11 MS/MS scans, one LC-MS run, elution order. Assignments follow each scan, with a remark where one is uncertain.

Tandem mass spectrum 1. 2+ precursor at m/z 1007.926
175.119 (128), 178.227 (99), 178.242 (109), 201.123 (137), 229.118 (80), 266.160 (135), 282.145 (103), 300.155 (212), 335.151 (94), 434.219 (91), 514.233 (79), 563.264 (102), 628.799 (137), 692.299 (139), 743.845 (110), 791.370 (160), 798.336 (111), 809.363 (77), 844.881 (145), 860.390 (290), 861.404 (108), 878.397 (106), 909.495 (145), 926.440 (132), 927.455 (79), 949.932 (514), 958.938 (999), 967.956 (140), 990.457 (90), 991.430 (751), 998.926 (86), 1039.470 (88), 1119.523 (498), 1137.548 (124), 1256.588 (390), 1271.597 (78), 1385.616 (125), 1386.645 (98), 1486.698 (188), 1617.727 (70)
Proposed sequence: EVAMTEHKMS(+79.97)VEEVC(+57.02)R (prob. 0.99)
Modifications: phosphorylation on S10 and carbamidomethylation on C15; Monoisotopic mass: 2013.8359 Da; Bond coverage: 10 of 15; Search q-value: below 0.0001; Source protein: Sodium/potassium-transporting ATPase subunit alpha-3 (Atp1a3, Q6PIC6); Taxon: Mus musculus; Precursor neutral mass: 2013.837 Da; Stretches of unproven order: E1-V2, M4-H7, M9-S10
What each peak is: 175.12 = y1, 201.12 = a2, 229.12 = b2, 266.16 = int HK, 282.15 = b3-H2O, 300.16 = b3, 335.15 = y2, 434.22 = y3, 514.23 = b5-H2O, 563.26 = y4, 628.80 = y10-H3PO4^2, 692.30 = y5, 743.85 = y12-H3PO4^2, 791.37 = y6, 798.34 = b7, 809.36 = y13-H3PO4^2, 844.88 = y14-H3PO4^2, 860.39 = y7-H3PO4, 926.44 = b8, 958.94 = precursor-H3PO4^2, 991.43 = y8-H3PO4, 998.93 = precursor-H2O^2, 1039.47 = b9-H2O, 1119.52 = y9-H3PO4, 1256.59 = y10-H3PO4, 1385.62 = y11-H3PO4, 1486.70 = y12-H3PO4, 1617.73 = y13-H3PO4

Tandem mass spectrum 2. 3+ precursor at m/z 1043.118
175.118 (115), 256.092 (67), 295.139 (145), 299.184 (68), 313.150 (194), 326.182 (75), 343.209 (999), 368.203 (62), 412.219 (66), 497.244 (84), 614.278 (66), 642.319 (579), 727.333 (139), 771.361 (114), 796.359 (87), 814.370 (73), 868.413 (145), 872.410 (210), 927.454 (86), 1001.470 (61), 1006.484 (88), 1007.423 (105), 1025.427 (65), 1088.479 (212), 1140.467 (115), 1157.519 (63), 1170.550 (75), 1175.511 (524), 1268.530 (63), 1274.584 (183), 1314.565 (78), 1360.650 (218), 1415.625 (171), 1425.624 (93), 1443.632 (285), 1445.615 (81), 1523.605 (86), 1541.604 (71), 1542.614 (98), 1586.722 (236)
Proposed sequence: RAAS(+79.97)ETESLDQGSEPSQVSSETEPSDPAR (prob. 0.85) or RAASET(+79.97)ESLDQGSEPSQVSSETEPSDPAR (prob. 0.10)
Positional isomers that this scan does not fully resolve.
Modifications: phosphorylation on S4; Monoisotopic mass: 3126.3263 Da; Bond coverage: 13 of 28; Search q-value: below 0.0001; Source protein: E3 ubiquitin-protein ligase HECW2 (Hecw2, Q6I6G8); Taxon: Mus musculus; Precursor neutral mass: 3126.332 Da; Stretches of unproven order: R1-A3, S4-L9, G12-E14, P15-Q17, S20-E21, P24-D26, P27-A28
What each peak is (top candidate): 175.12 = y1, 299.18 = b3, 313.15 = y6-NH3^2, 326.18 = y3-NH3, 343.21 = y3, 368.20 = b4-H3PO4, 412.22 = int PSQV, 497.24 = b5-H3PO4, 614.28 = b12-H3PO4^2, 642.32 = y6, 727.33 = b7-H3PO4, 771.36 = y7, 814.37 = b8-H3PO4, 872.41 = y8, 927.45 = b9-H3PO4, 1007.42 = b9-H2O, 1025.43 = b9, 1088.48 = y10, 1140.47 = b10, 1157.52 = y11-H2O, 1170.55 = b11-H3PO4, 1175.51 = y11, 1268.53 = b11, 1274.58 = y12, 1443.63 = b14-H3PO4, 1523.61 = b14-H2O, 1541.60 = b14, 1542.61 = b14 13C, 1586.72 = y15

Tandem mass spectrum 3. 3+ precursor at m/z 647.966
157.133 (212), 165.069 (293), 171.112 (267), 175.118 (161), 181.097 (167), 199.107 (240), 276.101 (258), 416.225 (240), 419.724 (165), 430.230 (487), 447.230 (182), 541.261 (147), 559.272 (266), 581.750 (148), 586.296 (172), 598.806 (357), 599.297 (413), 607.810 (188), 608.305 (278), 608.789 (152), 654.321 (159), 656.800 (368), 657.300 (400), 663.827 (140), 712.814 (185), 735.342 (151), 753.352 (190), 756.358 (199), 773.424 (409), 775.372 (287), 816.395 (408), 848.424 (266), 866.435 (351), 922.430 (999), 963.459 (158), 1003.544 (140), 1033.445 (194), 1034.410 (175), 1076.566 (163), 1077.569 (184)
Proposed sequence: VPEKGGFS(+79.97)PFGNTQGPSR (prob. 0.60)
Precursor neutral mass: 1940.876 Da
What each peak is: 175.12 = y1, 416.23 = y4, 816.40 = y8, 963.46 = y9

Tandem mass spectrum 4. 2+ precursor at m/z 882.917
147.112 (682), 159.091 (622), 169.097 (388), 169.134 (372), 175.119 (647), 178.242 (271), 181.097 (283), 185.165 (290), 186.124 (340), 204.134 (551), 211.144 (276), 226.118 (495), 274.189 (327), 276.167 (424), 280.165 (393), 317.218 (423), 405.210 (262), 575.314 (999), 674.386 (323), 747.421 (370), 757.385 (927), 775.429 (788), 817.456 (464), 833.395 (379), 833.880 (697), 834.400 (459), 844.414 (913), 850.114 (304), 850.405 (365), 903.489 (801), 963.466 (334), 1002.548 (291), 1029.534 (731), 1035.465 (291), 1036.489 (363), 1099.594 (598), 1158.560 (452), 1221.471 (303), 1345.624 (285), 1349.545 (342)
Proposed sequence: (-17.03)-QSVGSGS(+79.97)PVQTVGLETR (prob. 0.65) or (-17.03)-QSVGS(+79.97)GSPVQTVGLETR (prob. 0.25) or (-17.03)-QS(+79.97)VGSGSPVQTVGLETR (prob. 0.05)
Positional isomers that this scan does not fully resolve.
Source protein: Adenomatous polyposis coli protein (Apc, Q61315); Taxon: Mus musculus; Precursor neutral mass: 1763.819 Da
What each peak is (top candidate): 175.12 = y1, 276.17 = y2, 405.21 = y3, 575.31 = y5, 674.39 = y6, 775.43 = y7, 903.49 = y8, 1002.55 = y9

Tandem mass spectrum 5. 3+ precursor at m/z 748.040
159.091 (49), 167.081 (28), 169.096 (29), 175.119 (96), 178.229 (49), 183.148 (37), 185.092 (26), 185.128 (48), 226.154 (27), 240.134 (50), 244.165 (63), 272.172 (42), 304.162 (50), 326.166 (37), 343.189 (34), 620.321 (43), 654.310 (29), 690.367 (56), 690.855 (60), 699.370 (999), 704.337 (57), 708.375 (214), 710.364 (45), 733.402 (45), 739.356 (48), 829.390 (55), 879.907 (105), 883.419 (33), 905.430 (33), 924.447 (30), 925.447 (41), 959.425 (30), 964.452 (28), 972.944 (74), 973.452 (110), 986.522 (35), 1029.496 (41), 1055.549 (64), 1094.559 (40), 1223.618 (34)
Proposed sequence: IAIWTTEC(+57.02)ENRDAVTHIGR (prob. 0.90)
Modifications: carbamidomethylation on C8; Monoisotopic mass: 2241.0960 Da; Bond coverage: 5 of 18; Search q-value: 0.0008; Source protein: Eukaryotic translation initiation factor 4E (Eif4e, P63073); Taxon: Mus musculus; Precursor neutral mass: 2241.098 Da; Stretches of unproven order: I1-A2, T6-G18
What each peak is: 159.09 = imm(W), 175.12 = y1, 185.13 = b2, 829.39 = y14^2, 879.91 = y15^2, 964.45 = y16-NH3^2, 972.94 = y16^2, 973.45 = y16^2 13C, 1029.50 = y17^2

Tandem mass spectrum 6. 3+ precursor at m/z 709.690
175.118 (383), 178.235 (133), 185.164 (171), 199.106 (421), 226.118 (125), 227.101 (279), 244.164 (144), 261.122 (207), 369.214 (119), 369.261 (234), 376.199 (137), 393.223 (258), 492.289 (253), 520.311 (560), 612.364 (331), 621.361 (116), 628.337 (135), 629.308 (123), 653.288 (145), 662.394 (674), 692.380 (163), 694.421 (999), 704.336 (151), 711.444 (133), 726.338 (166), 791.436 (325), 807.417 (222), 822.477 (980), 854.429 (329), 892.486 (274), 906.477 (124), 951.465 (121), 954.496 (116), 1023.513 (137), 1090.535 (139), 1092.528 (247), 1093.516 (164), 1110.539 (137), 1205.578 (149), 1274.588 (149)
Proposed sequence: VIRPLDQPSS(+79.97)FDATPYIK (prob. 0.70) or VIRPLDQPS(+79.97)SFDATPYIK (prob. 0.25)
Positional isomers that this scan does not fully resolve.
Source protein: Cullin-associated NEDD8-dissociated protein 1 (Cand1, Q6ZQ38); Taxon: Mus musculus; Precursor neutral mass: 2126.048 Da
What each peak is (top candidate): 185.16 = a2, 369.26 = b3, 520.31 = y4, 621.36 = y5, 653.29 = y11^2, 694.42 = b6, 807.42 = y7, 822.48 = b7, 954.50 = y8, 1023.51 = y9-H3PO4, 1110.54 = y10-H3PO4

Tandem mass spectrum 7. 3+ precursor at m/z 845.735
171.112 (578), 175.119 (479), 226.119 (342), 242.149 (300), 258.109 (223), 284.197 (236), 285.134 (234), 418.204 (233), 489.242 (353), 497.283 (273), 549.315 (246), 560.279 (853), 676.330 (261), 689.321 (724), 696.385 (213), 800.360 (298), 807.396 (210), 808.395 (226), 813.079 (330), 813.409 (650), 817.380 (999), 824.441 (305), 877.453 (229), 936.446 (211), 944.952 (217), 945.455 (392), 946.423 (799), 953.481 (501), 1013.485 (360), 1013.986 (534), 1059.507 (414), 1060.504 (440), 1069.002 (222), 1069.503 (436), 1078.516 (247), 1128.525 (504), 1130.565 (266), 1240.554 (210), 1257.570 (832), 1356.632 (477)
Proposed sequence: AVIQHFQEKVES(+79.97)LEQEAANER (prob. 0.99)
Modifications: phosphorylation on S12; Monoisotopic mass: 2534.1802 Da; Bond coverage: 14 of 20; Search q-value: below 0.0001; Source protein: Amyloid-beta precursor protein (App, P12023); Taxon: Mus musculus; Precursor neutral mass: 2534.183 Da; Stretches of unproven order: A1-V2, Q4-H5, K9-S12, N19-E20
What each peak is: 171.11 = b2, 175.12 = y1, 242.15 = int IQ, 258.11 = int QE, 284.20 = b3, 285.13 = int HF, 418.20 = y3, 489.24 = y4, 549.32 = b5, 560.28 = y5, 689.32 = y6, 696.39 = b6, 800.36 = y7-NH3, 807.40 = y14-H3PO4^2, 813.08 = precursor-H3PO4^3, 813.41 = precursor-H3PO4^3 13C, 817.38 = y7, 824.44 = b7, 944.95 = y16-H3PO4^2, 945.46 = y16-H3PO4^2 13C, 946.42 = y8, 953.48 = b8, 1013.49 = y17-H3PO4^2, 1013.99 = y17-H3PO4^2 13C, 1059.51 = y9, 1060.50 = y9 13C, 1128.53 = y10-H3PO4, 1257.57 = y11-H3PO4, 1356.63 = y12-H3PO4

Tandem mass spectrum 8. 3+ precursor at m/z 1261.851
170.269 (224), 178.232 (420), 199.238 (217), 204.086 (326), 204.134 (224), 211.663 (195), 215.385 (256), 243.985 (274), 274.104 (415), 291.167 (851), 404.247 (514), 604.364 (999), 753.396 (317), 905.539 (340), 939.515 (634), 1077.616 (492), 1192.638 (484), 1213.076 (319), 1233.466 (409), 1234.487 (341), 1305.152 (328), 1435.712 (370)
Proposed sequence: SADEC(+57.02)DGGSTPRPPEDS(+79.97)LSGDS(+79.97)DVDTASTISLLSGK (prob. 0.10) or SADEC(+57.02)DGGSTPRPPEDSLS(+79.97)GDS(+79.97)DVDTASTISLLSGK (prob. 0.10) or SADEC(+57.02)DGGSTPRPPEDS(+79.97)LS(+79.97)GDSDVDTASTISLLSGK (prob. 0.10) or SADEC(+57.02)DGGST(+79.97)PRPPEDSLSGDS(+79.97)DVDTASTISLLSGK (prob. 0.10)
Positional isomers that this scan does not fully resolve.
Precursor neutral mass: 3782.531 Da
What each peak is (top candidate): 204.13 = y2, 274.10 = b3, 291.17 = y3, 404.25 = y4, 604.36 = y6, 905.54 = y9, 1077.62 = y11, 1192.64 = y12, 1233.47 = b12

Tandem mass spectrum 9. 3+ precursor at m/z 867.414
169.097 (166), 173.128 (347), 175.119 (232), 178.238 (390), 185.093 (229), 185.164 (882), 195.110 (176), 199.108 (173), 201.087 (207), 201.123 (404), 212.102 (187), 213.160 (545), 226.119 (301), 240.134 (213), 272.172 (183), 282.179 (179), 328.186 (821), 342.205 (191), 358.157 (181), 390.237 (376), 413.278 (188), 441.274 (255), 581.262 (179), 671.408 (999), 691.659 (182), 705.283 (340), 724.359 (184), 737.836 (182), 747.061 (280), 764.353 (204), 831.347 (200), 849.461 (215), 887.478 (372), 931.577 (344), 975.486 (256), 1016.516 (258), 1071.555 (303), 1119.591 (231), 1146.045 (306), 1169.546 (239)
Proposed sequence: LVDIIC(+57.02)DKMSES(+79.97)LETDPAITAAK (prob. 0.60) or LVDIIC(+57.02)DKMS(+79.97)ESLETDPAITAAK (prob. 0.30)
Positional isomers that this scan does not fully resolve.
Source protein: Ras-related protein Rab-3C (Rab3c, P62823); Taxon: Mus musculus; Precursor neutral mass: 2599.220 Da
What each peak is (top candidate): 169.10 = int PA, 185.16 = a2, 201.12 = y2-NH3, 213.16 = b2, 282.18 = int PAI, 328.19 = b3, 342.21 = int DII, 390.24 = y4, 413.28 = a4, 441.27 = b4, 671.41 = y7, 887.48 = y9, 1016.52 = y10

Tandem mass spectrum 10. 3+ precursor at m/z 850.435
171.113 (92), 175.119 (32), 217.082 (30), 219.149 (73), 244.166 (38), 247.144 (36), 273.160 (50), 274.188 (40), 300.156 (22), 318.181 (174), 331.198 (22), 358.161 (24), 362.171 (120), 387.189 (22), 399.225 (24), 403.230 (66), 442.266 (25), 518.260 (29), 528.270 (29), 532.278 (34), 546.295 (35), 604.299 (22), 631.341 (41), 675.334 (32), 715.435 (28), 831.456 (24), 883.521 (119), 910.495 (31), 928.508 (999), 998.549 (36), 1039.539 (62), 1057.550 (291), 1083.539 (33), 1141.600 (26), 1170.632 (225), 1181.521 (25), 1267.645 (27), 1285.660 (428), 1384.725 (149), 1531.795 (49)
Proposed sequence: AVSEVSINRSLDS(+79.97)LDPAGLLTSPK (prob. 0.40) or AVSEVS(+79.97)INRSLDSLDPAGLLTSPK (prob. 0.30) or AVSEVSINRS(+79.97)LDSLDPAGLLTSPK (prob. 0.20)
Positional isomers that this scan does not fully resolve.
Source protein: Disks large-associated protein 1 (Dlgap1, Q9D415); Taxon: Mus musculus; Precursor neutral mass: 2548.283 Da
What each peak is (top candidate): 171.11 = b2, 244.17 = y2, 331.20 = y3, 387.19 = b4, 442.27 = y9^2, 715.44 = y7, 883.52 = y9, 998.55 = y10

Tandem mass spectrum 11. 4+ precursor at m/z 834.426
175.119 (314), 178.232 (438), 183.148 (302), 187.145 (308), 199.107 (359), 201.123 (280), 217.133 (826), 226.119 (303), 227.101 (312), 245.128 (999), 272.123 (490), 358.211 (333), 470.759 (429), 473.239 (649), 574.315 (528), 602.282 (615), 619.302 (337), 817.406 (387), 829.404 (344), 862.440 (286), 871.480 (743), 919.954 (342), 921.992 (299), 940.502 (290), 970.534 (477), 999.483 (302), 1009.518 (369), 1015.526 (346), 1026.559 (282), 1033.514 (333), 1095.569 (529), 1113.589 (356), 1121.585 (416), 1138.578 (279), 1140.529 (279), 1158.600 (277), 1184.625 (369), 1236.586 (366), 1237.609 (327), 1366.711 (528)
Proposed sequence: KVAPLATTEDSLASIPFIDEPTS(+79.97)PSIDLQAK (prob. 0.60)
Precursor neutral mass: 3333.675 Da
What each peak is: 201.12 = y2-NH3, 358.21 = int IPF, 470.76 = y9-H3PO4^2, 473.24 = int PFID, 574.32 = y5, 602.28 = int PFIDE, 871.48 = y8, 940.50 = y9-H3PO4, 1009.52 = b10-NH3, 1026.56 = b10, 1095.57 = b11-H2O, 1113.59 = b11, 1236.59 = y11, 1366.71 = b14-H2O

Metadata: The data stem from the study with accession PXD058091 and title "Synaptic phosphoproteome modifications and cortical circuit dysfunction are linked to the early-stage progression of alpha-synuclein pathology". Sample organism: Mus musculus. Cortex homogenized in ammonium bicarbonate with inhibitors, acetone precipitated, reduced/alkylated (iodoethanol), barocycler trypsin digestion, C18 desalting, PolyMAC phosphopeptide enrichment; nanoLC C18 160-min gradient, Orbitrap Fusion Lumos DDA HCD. Recorded for this sample: strain: C57; material: sensorimotor cortex homogenate; treatment: alpha-synuclein preformed fibrils; time: 3 months post-injection; extract: phosphopeptide enrichment (PolyMAC). Proteins were subjected to digestion with trypsin. Acquisition details: instrument Orbitrap Fusion Lumos, fragmentation HCD.